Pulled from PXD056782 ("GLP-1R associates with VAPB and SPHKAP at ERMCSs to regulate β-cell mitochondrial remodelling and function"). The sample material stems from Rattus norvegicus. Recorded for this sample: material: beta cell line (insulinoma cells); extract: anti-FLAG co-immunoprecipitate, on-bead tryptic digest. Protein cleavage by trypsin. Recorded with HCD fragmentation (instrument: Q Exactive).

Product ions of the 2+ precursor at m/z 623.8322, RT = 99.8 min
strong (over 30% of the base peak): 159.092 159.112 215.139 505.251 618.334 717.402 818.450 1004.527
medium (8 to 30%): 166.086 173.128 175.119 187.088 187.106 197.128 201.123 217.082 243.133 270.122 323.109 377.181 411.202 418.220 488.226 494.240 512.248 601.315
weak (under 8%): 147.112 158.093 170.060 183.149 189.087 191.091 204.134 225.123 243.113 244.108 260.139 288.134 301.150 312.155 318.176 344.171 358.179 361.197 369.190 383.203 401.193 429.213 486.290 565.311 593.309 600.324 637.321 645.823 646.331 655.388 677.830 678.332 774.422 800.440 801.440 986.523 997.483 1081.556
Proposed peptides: {"ELWTVLSGWR": 0.99}
Modifications: none
Molecular formula: C59H87N15O15
Calculated mass: 1245.6506 Da
Mass error: -0.6 ppm
Backbone bonds with an ion: 8 of 9
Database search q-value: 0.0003
Source protein: Sorcin (Sri, A0ABK0LNI2)
Species: Rattus norvegicus
Measured neutral mass: 1245.650 Da
Stretches of unproven order: E1-L2
Peak assignments: 175.12 (y1); 361.20 (y2); 418.22 (y3); 505.25 (y4); 618.33 (y5); 717.40 (y6); 818.45 (y7); 1004.53 (y8); 243.13 (b2); 429.21 (b3); 158.09 (y1-NH3); 344.17 (y2-NH3); 401.19 (y3-NH3); 488.23 (y4-NH3); 600.32 (y5-H2O); 800.44 (y7-H2O); 986.52 (y8-H2O); 225.12 (b2-H2O); 411.20 (b3-H2O); 512.25 (b4-H2O); 215.14 (a2); 173.13 (internal TV-CO); 201.12 (internal TV); 244.11 (internal GW); 260.14 (internal WT-CO); 270.12 (internal WT-H2O); 288.13 (internal WT); 159.09 (imm(W))